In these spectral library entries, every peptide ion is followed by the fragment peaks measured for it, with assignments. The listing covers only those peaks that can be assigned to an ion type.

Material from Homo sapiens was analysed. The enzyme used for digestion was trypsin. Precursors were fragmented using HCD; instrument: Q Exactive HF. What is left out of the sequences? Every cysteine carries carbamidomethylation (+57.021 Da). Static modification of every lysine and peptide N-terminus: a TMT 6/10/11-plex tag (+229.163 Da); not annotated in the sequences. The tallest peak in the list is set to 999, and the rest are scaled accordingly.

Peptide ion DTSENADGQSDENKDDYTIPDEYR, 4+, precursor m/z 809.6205
679.304  999 <y5>;
230.170  850 <whole tag>;
662.319  681 <b4>;
776.362  639 <b5>;
338.182  504 <y2>;
467.225  482 <y3>;
533.277  425 <b3>;
175.119  358 <y1>;
136.076  332 <immonium Y>;
345.197  305 <b1>;
962.426  290 <b7>;
446.244  222 <b2>;
515.266  210 <b3-H2O>;
634.324  209 <a4>;
1056.499  184 <y8>;
847.399  180 <b6>;
893.436  173 <y7>;
158.092  170 <y1-NH3>;
186.087  143 <internal-NA>;
213.087  141 <internal-PD>;
342.129  136 <internal-PDE>;
582.252  132 <y4>;
792.388  123 <y6>;
505.282  119 <a3>;
662.278  119 <y5-NH3>;
1019.447  112 <b8>;
748.367  109 <a5>;
321.155  105 <y2-NH3>;
1171.526  103 <y9>;
644.307  85 <b4-H2O>;
340.155  80 <y5++>;
245.077  74 <internal-DE>;
173.056  72 <internal-DG>;
702.362  72 <internal-NKDD>
Probability: 99%